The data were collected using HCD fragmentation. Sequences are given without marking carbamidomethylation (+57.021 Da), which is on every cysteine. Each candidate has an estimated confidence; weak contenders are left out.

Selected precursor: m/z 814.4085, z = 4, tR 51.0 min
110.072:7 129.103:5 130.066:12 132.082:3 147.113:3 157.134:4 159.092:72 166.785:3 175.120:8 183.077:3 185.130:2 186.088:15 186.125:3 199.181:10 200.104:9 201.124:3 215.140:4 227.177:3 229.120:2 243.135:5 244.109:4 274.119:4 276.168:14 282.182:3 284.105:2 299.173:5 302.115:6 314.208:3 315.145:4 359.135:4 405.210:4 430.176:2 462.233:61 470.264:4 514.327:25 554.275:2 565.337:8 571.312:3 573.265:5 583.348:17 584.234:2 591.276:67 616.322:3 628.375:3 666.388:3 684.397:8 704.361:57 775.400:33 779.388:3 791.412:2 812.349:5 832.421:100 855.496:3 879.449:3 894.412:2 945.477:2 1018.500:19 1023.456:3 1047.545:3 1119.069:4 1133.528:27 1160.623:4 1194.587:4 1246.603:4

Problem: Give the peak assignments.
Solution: 832.421 y8 | 159.092 imm. W | 591.276 y5 | 462.233 y4 | 704.361 y6 | 775.400 y7 | 1133.528 y10 | 1018.500 y9 | 186.088 b2 | 276.168 y2 | 175.120 y1 | 110.072 imm. H | 302.115 int DW | 299.173 b3 | 243.135 int LE | 573.265 y5-18 | 1119.069 b19(2+) | 215.140 int LE-28 | 274.119 int DW-28 | 315.145 int WGA | 1160.623 b10 | 405.210 y3 | 244.109 int WG | 359.135 int DWG | 1246.603 y11 | 157.134 int AL-28 | 201.124 int DI-28 | 879.449 b7 | 282.182 int PAL | 1047.545 b9 | 229.120 int DI | 430.176 int DWGA | 584.234 int PENQD | 185.130 int AL

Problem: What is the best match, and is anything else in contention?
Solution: ANLFNRYPALHKPENQDIDWGALEGETR
Est. probability: 0.99
Competing matches: -

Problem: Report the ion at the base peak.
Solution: The signal at m/z 832.421 is annotated y8: the last 8 residues (GALEGETR), charge 1+.

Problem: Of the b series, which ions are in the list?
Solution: b2, b3, b7, b9, b10 and b19.